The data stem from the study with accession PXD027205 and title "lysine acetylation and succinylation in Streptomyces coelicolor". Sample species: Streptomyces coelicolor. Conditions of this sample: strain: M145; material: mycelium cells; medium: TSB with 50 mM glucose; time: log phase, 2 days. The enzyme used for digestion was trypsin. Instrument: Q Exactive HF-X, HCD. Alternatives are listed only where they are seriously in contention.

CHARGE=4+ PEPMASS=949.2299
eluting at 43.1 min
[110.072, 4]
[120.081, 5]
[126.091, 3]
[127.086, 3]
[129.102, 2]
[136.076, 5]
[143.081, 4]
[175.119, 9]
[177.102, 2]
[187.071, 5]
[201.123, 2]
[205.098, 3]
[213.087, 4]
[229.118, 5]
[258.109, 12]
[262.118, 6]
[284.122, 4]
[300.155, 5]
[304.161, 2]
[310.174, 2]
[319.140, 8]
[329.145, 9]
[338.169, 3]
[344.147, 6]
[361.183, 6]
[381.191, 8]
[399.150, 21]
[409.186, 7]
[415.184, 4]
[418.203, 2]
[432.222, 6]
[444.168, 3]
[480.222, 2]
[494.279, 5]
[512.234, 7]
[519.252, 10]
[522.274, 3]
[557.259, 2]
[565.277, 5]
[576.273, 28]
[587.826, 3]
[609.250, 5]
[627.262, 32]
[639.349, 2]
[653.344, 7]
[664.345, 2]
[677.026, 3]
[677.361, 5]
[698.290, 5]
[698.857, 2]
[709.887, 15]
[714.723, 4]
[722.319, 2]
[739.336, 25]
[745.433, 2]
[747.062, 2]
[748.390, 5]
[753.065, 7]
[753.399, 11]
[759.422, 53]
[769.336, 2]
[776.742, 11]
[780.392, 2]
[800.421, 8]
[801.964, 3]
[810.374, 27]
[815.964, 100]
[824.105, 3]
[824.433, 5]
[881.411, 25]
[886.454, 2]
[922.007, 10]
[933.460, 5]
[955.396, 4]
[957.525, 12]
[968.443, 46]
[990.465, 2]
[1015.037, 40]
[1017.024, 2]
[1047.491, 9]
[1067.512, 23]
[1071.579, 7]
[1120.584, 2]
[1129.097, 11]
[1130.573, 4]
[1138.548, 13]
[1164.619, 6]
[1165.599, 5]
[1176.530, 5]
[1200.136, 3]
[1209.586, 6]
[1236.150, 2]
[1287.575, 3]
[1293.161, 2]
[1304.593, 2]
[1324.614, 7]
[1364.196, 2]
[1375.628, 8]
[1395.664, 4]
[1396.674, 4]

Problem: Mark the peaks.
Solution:
110.072 Imm-H
120.081 b2-NH3++
126.091 Imm-K(ac)-NH3
136.076 Imm-Y
143.081 int AA
175.119 y1
187.071 int DA
201.123 int DL-CO
213.087 int PD
229.118 int DL
258.109 int DAA
284.122 int PDA
300.155 int ADL
304.161 y2
329.145 int DAAA
344.147 int DLD
361.183 y3
399.150 int PDAD
415.184 int DADL
432.222 y4
512.234 int PDADL
519.252 y5
576.273 y6
587.826 b11++
627.262 int PDADLD
653.344 b12++
677.026 b19+++
677.361 b19+++ isotope
709.887 b13++
714.723 b20+++
739.336 y7
753.065 b21+++
753.399 b21+++ isotope
759.422 b14++
776.742 b22+++
800.421 b23+++
810.374 y8
815.964 b15++
824.105 b24+++
824.433 b24+++ isotope
881.411 y9
922.007 b17++
957.525 b18++
968.443 y10
1015.037 b19++
1067.512 y11
1071.579 b20++
1120.584 b21-NH3++
1129.097 b21++
1138.548 y12
1164.619 b22++
1200.136 b23++
1209.586 y13
1293.161 b25++
1324.614 y14
1364.196 b27++

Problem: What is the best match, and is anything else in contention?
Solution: RVQALGGAK[Acetyl]NHMLVLPDADLDAAADAAVSAAYGSAGER
P(correct): 0.99
Not ruled out: -

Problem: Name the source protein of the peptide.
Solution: methylmalonate-semialdehyde dehydrogenase (CoA acylating) (msdA, Q9L1J1), residues 244 to 281.

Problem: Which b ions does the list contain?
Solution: b11, b12, b13, b14, b15, b17, b18, b19, b20, b21, b22, b23, b24, b25 and b27.

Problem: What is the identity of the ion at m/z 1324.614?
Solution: It is y14 at m/z 1324.614: the last 14 residues (DAAVSAAYGSAGER), charge 1+.